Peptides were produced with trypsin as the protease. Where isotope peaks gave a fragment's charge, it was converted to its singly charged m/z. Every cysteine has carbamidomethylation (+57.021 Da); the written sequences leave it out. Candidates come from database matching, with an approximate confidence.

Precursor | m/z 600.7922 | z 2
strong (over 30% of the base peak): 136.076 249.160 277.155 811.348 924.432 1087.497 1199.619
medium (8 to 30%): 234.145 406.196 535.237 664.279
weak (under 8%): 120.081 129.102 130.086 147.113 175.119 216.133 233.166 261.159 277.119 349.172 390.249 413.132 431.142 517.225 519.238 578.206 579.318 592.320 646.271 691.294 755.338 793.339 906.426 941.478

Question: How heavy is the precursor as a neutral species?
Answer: 1199.570 Da, where the mass equals 2 times (m/z − 1.00728).

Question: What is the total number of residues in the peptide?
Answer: The peptide has 10 residues.

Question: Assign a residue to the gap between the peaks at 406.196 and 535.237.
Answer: A gap of 129.041 fits glutamate (E), residue mass 129.043.

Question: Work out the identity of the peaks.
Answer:
* 147.113 = y1
* 234.145 = y2
* 349.172 = y3
* 406.196 = y4
* 535.237 = y5
* 664.279 = y6
* 811.348 = y7
* 924.432 = y8
* 1087.497 = y9
* 277.155 = b2
* 129.102 = y1-H2O
* 130.086 = y1-NH3
* 216.133 = y2-H2O
* 517.225 = y5-H2O
* 646.271 = y6-H2O
* 793.339 = y7-H2O
* 906.426 = y8-H2O
* 249.160 = a2
* 233.166 = int IF-CO
* 261.159 = int IF
* 277.119 = int FE
* 431.142 = int EEGD
* 120.081 = imm. F
* 136.076 = imm. Y

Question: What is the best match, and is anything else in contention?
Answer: IYIFEEGDSK
Est. probability: 0.99